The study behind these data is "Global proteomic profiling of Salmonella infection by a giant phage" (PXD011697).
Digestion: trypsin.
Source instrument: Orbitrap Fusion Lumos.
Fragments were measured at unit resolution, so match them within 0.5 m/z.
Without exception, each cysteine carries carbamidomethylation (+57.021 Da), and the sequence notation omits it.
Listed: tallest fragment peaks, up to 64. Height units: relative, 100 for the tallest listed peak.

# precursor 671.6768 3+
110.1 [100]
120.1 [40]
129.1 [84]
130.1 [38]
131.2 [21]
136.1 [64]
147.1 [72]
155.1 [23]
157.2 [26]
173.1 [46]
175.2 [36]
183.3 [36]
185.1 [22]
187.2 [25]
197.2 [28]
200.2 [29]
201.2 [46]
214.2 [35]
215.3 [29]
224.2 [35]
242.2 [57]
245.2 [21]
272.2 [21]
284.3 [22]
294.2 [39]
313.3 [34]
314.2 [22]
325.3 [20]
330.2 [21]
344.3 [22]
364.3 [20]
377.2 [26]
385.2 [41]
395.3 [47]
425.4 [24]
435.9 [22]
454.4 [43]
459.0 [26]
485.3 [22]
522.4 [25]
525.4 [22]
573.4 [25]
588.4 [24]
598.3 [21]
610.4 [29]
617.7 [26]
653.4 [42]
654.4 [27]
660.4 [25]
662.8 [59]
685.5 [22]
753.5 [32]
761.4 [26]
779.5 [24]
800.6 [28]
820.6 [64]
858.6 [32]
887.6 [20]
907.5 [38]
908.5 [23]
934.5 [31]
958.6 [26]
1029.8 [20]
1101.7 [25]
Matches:
#1 EQHITGLHYNPITNTFK | 98%
Modifications: none; Mass error: -1.5 ppm; Bonds covered: 7 of 16; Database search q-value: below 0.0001; Residues the ladder does not order: E1-L7, H8-Y9, P11-I12, T13-N14
Labelled peaks:
110.1 [100] <imm(H)>
120.1 [40] <imm(F)>
129.1 [84] <y1-H2O+>
130.1 [38] <?>
131.2 [21] <?>
136.1 [64] <imm(Y)>
147.1 [72] <y1+>
155.1 [23] <?>
157.2 [26] <?>
173.1 [46] <?>
175.2 [36] <?>
183.3 [36] <?>
185.1 [22] <?>
187.2 [25] <?>
197.2 [28] <?>
200.2 [29] <?>
201.2 [46] <?>
214.2 [35] <?>
215.3 [29] <?>
224.2 [35] <?>
242.2 [57] <?>
245.2 [21] <?>
272.2 [21] <?>
284.3 [22] <?>
294.2 [39] <y2+>
313.3 [34] <?>
314.2 [22] <?>
325.3 [20] <?>
330.2 [21] <?>
344.3 [22] <?>
364.3 [20] <?>
377.2 [26] <b3-H2O+ or y3-H2O+>
385.2 [41] <?>
395.3 [47] <y3+>
425.4 [24] <?>
435.9 [22] <?>
454.4 [43] <?>
459.0 [26] <b8++ or y8-H2O++>
485.3 [22] <?>
522.4 [25] <?>
525.4 [22] <?>
573.4 [25] <?>
588.4 [24] <b10-H2O++>
598.3 [21] <?>
610.4 [29] <y5+>
617.7 [26] <?>
653.4 [42] <?>
654.4 [27] <?>
660.4 [25] <?>
662.8 [59] <?>
685.5 [22] <?>
753.5 [32] <?>
761.4 [26] <b7-H2O+>
779.5 [24] <b7+>
800.6 [28] <?>
820.6 [64] <y7+>
858.6 [32] <?>
887.6 [20] <?>
907.5 [38] <?>
908.5 [23] <?>
934.5 [31] <y8+>
958.6 [26] <?>
1029.8 [20] <?>
1101.7 [25] <?>